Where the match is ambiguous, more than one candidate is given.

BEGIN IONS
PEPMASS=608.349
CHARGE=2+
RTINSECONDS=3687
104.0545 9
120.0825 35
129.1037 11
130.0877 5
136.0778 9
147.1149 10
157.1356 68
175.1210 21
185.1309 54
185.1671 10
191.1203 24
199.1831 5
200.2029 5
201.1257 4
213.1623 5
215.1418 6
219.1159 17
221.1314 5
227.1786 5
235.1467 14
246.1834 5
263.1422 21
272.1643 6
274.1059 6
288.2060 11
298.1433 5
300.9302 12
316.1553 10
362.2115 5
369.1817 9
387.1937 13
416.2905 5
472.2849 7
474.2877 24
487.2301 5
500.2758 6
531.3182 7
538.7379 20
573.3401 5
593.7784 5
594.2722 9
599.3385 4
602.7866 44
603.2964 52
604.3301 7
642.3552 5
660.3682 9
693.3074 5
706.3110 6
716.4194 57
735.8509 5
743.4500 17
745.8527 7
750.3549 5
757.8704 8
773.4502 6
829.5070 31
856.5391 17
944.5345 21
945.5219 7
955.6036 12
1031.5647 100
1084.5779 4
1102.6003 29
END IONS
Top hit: LDSALIELVDK (40%); alternatively LDSLAIELVDK (35%)
Neutral mass: 1214.683 Da
Peak annotations for the first candidate: 129.1037 (y1-H2O+), 130.0877 (y1-NH3+), 147.1149 (y1+), 201.1257 (a2+), 272.1643 (int SAL), 274.1059 (int DSA), 298.1433 (b3-H2O+), 316.1553 (b3+), 369.1817 (b4-H2O+), 387.1937 (b4+), 474.2877 (y4+), 500.2758 (b5+), 599.3385 (precursor-H2O++), 716.4194 (y6+), 829.5070 (y7+), 1084.5779 (y10-H2O+), 1102.6003 (y10+)

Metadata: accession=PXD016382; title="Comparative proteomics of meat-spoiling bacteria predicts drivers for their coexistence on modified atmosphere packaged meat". Conditions of this sample: material: bacterial cells; medium: meat simulation medium; time: exponential growth phase. Enzymatic digestion was performed using trypsin. Instrument: Q Exactive HF-X, HCD.